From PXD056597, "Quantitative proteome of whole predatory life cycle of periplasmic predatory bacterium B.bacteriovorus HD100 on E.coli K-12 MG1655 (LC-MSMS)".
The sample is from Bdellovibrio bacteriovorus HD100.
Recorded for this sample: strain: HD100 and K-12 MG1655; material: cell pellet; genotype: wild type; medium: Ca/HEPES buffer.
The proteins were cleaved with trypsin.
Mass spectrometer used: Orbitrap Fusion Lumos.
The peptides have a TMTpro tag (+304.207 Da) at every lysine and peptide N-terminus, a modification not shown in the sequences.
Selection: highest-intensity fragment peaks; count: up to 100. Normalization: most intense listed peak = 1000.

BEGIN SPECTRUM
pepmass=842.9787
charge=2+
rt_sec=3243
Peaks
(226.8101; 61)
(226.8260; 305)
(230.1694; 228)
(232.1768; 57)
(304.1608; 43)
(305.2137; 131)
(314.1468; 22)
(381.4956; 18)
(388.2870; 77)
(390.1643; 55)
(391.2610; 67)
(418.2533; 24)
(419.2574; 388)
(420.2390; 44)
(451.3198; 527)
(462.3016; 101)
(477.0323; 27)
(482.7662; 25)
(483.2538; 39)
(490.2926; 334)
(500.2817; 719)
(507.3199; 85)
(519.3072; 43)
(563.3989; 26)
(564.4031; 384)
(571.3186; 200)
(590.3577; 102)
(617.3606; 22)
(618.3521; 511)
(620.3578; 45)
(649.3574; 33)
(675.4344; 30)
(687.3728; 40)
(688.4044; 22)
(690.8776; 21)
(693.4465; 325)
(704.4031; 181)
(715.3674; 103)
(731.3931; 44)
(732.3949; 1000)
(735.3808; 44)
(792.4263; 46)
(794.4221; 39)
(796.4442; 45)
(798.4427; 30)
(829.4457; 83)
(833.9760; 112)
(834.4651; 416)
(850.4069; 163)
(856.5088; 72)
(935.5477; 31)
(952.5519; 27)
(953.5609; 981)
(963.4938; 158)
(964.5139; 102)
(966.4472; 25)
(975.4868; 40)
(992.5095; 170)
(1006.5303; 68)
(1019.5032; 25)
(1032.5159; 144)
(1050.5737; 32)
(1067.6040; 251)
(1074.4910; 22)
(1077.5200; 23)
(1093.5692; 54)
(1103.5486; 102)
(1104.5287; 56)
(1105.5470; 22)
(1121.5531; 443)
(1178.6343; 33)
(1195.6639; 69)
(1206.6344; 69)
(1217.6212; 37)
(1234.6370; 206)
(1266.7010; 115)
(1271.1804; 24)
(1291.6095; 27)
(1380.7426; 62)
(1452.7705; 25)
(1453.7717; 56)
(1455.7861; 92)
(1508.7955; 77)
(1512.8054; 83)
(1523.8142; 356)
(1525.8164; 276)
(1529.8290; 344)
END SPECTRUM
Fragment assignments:
* 732.3949 = b4
* 953.5609 = y5
* 451.3198 = y1
* 618.3521 = b3
* 1121.5531 = b7
* 834.4651 = precursor-NH3++
* 419.2574 = b1
* 564.4031 = y2
* 490.2926 = b2
* 693.4465 = y3
* 1067.6040 = y6
* 1234.6370 = b8
* 704.4031 = a4
* 992.5095 = b6
* 305.2137 = cleaved tag
* 1266.7010 = y8
* 833.9760 = precursor-H2O++
* 715.3674 = b4-NH3
* 590.3577 = a3
* 1103.5486 = b7-H2O
* 964.5139 = a6
* 462.3016 = a2
* 829.4457 = b5
* 856.5088 = y4
* 1195.6639 = y7
* 1206.6344 = a8
* 391.2610 = a1
* 1104.5287 = b7-NH3
* 390.1643 = PYE internal
* 975.4868 = b6-NH3
* 1217.6212 = b8-NH3
* 1178.6343 = y7-NH3
* 1050.5737 = y6-NH3
* 935.5477 = y5-H2O
* 675.4344 = y3-H2O
* 314.1468 = AQN internal
Best match: NAQNPYELK [99%]
Modifications: only the fixed ones; Elemental formula: C63[13C]14H123N15[15N]4O22; Monoisotopic mass: 1683.9441 Da; Intensity explained: 63%; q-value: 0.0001; Source protein: PtrB protein (ptrB, Q6MII2); Organism: Bdellovibrio bacteriovorus; Stretches of unproven order: none